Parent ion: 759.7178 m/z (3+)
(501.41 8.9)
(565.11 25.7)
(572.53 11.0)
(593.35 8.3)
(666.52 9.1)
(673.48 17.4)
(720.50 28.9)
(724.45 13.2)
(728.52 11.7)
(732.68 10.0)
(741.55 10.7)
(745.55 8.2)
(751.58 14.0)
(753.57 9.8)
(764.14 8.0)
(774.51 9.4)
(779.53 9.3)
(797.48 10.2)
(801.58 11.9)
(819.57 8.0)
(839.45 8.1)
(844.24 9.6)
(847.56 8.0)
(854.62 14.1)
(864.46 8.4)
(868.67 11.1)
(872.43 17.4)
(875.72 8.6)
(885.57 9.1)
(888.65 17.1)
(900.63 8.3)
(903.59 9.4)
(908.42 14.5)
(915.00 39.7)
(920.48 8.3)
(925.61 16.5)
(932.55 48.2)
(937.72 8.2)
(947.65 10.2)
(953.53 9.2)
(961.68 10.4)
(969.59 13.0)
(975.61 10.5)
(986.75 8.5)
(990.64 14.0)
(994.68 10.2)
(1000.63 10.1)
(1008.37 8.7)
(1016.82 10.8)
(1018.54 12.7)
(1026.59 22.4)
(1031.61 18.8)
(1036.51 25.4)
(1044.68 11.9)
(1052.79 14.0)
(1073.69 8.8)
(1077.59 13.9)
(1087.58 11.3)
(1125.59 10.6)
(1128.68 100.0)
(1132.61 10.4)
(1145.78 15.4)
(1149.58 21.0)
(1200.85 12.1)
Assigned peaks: 1128.68 (y11), 932.55 (y9), 565.11 (y11^2), 1036.51 (b9), 1149.58 (b10), 1031.61 (y10), 673.48 (y7), 908.42 (b8), 1018.54 (b9-18), 572.53 (y6), 1016.82 (b19^2), 501.41 (y5), 593.35 (b5)
Peptide candidates:
#1 ATKEYEGEQLPVD(cam)STALAAAR, 0.70
Precursor neutral mass: 2276.132 Da

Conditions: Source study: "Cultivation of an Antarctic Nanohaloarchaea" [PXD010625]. Sample details: run type: fraction series; organism: Candidatus Nanohaloarchaeum antarcticus with Halorubrum lacusprofundi (enrichment co-culture); material: cells (whole cell protein extract); extract: SDS-PAGE gel slice, in-gel trypsin digest; fraction: gel slice 52-95 kDa. Proteins were proteolysed with trypsin. The peptides were measured on Orbitrap Fusion Lumos. Low-resolution MS/MS; allow 0.5 m/z on fragment masses.